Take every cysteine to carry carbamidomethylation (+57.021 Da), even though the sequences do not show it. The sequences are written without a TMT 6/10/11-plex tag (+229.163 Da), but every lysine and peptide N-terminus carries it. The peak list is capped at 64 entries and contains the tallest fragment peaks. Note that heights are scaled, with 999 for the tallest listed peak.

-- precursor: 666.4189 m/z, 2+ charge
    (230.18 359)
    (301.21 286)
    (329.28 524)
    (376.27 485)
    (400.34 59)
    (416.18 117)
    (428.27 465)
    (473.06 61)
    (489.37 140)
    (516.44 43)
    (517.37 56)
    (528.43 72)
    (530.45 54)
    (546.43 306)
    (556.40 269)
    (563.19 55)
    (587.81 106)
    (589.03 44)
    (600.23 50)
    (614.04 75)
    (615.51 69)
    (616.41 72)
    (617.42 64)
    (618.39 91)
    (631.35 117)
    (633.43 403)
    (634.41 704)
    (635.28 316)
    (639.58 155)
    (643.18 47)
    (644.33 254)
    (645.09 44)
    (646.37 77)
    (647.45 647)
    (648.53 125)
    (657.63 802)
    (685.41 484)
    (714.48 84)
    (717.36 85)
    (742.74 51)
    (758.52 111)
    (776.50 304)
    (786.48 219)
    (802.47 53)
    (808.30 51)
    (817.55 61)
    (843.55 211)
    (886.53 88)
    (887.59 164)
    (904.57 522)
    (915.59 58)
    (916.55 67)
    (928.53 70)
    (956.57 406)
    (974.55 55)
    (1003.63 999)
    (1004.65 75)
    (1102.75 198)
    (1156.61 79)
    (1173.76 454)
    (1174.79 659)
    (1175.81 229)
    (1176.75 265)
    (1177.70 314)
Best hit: VVQETGIK, very high
Elemental formula: C54[13C]8H108N12[15N]2O17
Precursor error: +0.5 ppm
Share of listed intensity explained: 55%
Bonds covered: 7 of 7
Taxon: Homo sapiens
Neutral mass: 1330.823 Da
Order not shown by the fragments: none
Fragment annotation:
    (230.18 359) n/a
    (301.21 286) a1
    (329.28 524) b1
    (376.27 485) y1
    (400.34 59) a2
    (416.18 117) n/a
    (428.27 465) b2
    (473.06 61) n/a
    (489.37 140) y2
    (516.44 43) n/a
    (517.37 56) n/a
    (528.43 72) n/a
    (530.45 54) n/a
    (546.43 306) y3
    (556.40 269) b3
    (563.19 55) n/a
    (587.81 106) n/a
    (589.03 44) n/a
    (600.23 50) n/a
    (614.04 75) n/a
    (615.51 69) n/a
    (616.41 72) n/a
    (617.42 64) n/a
    (618.39 91) n/a
    (631.35 117) n/a
    (633.43 403) n/a
    (634.41 704) n/a
    (635.28 316) n/a
    (639.58 155) n/a
    (643.18 47) n/a
    (644.33 254) n/a
    (645.09 44) n/a
    (646.37 77) n/a
    (647.45 647) y4
    (648.53 125) y4 isotope
    (657.63 802) p-H2O^2
    (685.41 484) b4
    (714.48 84) n/a
    (717.36 85) n/a
    (742.74 51) n/a
    (758.52 111) y5-H2O or a5
    (776.50 304) y5
    (786.48 219) b5
    (802.47 53) n/a
    (808.30 51) n/a
    (817.55 61) n/a
    (843.55 211) b6
    (886.53 88) y6-H2O
    (887.59 164) y6-NH3
    (904.57 522) y6
    (915.59 58) n/a
    (916.55 67) n/a
    (928.53 70) a7
    (956.57 406) b7
    (974.55 55) n/a
    (1003.63 999) y7
    (1004.65 75) y7 isotope
    (1102.75 198) n/a
    (1156.61 79) n/a
    (1173.76 454) n/a
    (1174.79 659) n/a
    (1175.81 229) n/a
    (1176.75 265) n/a
    (1177.70 314) n/a

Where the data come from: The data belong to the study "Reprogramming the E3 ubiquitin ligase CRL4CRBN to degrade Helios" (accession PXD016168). This sample is of Homo sapiens origin. The enzyme used for digestion was trypsin. Instrument used: Orbitrap Fusion Lumos. Fragmentation used: CID. Fragment masses are of low resolution, good to about 0.5 m/z.